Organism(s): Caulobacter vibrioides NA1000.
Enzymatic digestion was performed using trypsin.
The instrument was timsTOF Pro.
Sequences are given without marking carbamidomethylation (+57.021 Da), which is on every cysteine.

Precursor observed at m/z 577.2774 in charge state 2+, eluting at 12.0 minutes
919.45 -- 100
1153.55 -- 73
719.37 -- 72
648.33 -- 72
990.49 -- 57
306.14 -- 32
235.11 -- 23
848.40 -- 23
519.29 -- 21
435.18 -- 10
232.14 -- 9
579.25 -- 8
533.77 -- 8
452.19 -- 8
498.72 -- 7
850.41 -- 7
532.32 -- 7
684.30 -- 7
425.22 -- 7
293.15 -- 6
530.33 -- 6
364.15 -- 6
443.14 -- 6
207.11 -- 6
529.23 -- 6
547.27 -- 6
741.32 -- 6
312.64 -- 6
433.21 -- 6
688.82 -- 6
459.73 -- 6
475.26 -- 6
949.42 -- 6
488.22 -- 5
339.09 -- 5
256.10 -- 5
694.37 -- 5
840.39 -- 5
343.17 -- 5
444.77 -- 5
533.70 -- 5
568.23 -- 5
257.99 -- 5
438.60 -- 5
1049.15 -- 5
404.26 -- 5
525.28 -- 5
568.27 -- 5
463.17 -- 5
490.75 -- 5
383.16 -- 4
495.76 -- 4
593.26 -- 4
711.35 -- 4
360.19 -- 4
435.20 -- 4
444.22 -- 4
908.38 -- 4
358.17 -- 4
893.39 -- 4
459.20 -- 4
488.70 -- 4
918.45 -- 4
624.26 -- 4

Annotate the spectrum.
y8 (919.45), precursor (1153.55), y6 (719.37), y5 (648.33), y9 (990.49), b3 (306.14), b2 (235.11), y7 (848.40), y4 (519.29), b4 (435.18), a2 (207.11), b5-H2O (488.22), y3 (404.26), precursor-H2O^2 (568.27), y6^2 (360.19)

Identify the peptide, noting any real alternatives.
YAAEAEN(+0.98)TKR (95%)

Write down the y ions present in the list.
y3, y4, y5, y6, y7, y8 and y9.

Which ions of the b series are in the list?
b2, b3 and b4.

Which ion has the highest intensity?
The identity of the m/z 919.45 peak is y8: the last 8 residues (AEAENTKR), charge 1+.

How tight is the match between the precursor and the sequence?
m/z (calc) = 577.2778; error = -0.8 ppm.